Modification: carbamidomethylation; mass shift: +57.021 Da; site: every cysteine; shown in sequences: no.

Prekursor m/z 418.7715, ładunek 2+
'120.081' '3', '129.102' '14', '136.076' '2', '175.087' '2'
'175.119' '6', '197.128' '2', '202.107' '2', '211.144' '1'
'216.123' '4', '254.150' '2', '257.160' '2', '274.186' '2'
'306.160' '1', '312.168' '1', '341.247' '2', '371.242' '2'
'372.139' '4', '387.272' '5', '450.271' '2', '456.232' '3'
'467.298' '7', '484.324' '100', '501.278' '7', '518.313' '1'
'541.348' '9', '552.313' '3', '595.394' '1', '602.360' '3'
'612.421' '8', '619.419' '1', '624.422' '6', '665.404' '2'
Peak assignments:
y4: 484.324
y5: 612.421
y4-NH3: 467.298
y1: 175.119
y3: 387.272
b4: 450.271
a2: 197.128
y2-NH3: 257.160
y2: 274.186
int PL: 211.144
y5-NH3: 595.394
Shortlist:
1. (pyro)-QLKPLVR [very strong, 99%]
PTMs: cyclisation to pyroglutamate on the N-terminus; Molecular formula: C39H69N11O9; Calculated mass: 835.5280 Da; Explained intensity: 65%; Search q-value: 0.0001; Residues whose order the peaks leave open: Q1-L2

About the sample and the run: In terms of species, the sample is from Chlamydomonas reinhardtii. Experimental condition: material: cells, membrane-enriched pellet; treatment: control (UV-B blocked); time: 16 h; medium: High Salt Medium. The digesting enzyme was trypsin. Measurements were performed with Q Exactive HF as the instrument.